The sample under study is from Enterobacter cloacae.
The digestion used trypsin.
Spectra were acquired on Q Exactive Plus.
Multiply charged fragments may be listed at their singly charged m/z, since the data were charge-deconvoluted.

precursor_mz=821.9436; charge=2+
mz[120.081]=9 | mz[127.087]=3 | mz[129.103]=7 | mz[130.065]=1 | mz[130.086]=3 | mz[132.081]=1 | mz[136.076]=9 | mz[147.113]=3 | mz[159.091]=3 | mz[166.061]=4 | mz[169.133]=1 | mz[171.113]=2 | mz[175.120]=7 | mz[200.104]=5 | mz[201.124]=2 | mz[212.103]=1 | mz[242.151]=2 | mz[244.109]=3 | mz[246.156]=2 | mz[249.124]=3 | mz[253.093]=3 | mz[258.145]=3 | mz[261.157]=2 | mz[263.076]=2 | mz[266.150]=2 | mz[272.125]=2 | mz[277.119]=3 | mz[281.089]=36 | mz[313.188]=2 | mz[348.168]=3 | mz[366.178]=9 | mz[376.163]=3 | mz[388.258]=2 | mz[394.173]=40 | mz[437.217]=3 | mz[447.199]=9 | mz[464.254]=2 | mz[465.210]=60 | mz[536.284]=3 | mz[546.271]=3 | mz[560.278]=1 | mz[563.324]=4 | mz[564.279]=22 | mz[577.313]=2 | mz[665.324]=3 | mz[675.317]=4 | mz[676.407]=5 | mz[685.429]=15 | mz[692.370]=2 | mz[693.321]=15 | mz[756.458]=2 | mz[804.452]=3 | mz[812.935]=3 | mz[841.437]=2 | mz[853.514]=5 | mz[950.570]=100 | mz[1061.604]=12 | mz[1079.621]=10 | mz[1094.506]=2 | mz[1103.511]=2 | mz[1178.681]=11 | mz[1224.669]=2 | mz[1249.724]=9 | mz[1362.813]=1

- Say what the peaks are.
  y1 +K (147.113); y3 +LQ (388.258); y6 +PTV (685.429); y7 +A (756.458); y8 +P (853.514); y9 +P (950.570); y10 +E (1079.621); y11 +V (1178.681); y12 +A (1249.724); y13 +L (1362.813); b1 +[Formyl]-H (166.061); b2 +D (281.089); b3 +L (394.173); b4 +A (465.210); b5 +V (564.279); b6 +E (693.321); y1-H2O (129.103); y1-NH3 (130.086); y2-NH3 (258.145); y10-H2O (1061.604); b2-H2O (263.076); b3-H2O (376.163); b4-H2O (447.199); b5-H2O (546.271); b6-H2O (675.317); a2 (253.093); a3 (366.178); a4 (437.217); a5 (536.284); a6 (665.324); p-H2O++ (812.935); int AV (171.113); int TV (201.124); int LQ (242.151); int PPA (266.150); int PPAPT (464.254); int PPAPTV (563.324)

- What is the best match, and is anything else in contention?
  [Formyl]-HDLAVEPPAPTVLQK
Estimated probability: 90%
Other candidates: n/a

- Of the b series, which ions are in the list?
  b1, b2, b3, b4, b5 and b6.